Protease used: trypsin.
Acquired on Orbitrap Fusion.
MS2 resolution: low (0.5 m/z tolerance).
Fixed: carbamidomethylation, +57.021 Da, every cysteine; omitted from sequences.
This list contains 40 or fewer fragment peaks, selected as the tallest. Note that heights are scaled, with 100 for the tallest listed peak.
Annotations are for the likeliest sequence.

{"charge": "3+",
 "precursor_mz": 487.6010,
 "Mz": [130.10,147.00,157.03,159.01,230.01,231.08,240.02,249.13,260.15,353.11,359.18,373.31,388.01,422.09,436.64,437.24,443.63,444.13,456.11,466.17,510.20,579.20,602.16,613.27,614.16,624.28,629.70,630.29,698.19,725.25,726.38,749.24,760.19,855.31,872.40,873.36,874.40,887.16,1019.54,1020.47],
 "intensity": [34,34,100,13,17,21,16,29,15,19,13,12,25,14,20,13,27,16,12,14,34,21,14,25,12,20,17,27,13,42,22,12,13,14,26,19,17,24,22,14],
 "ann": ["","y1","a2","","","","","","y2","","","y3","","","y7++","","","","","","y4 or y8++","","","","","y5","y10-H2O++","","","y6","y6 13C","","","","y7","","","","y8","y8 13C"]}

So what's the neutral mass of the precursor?
Computed: 1459.781 Da. Method: (m/z − 1.00728) × 3.

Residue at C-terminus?
The residue is lysine (K).

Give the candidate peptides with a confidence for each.
ALQEFFTNHLIK (prob. 99%)

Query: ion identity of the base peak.
At m/z 157.03: a2, corresponding to the first 2 residues (AL), charge 1+, minus CO.

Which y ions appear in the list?
y1, y2, y3, y5, y6, y7 and y8.

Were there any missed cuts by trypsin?
No site was missed.

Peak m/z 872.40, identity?
The ion observed at m/z 872.40 is y7. It represents the last 7 residues (FTNHLIK), charge 1+.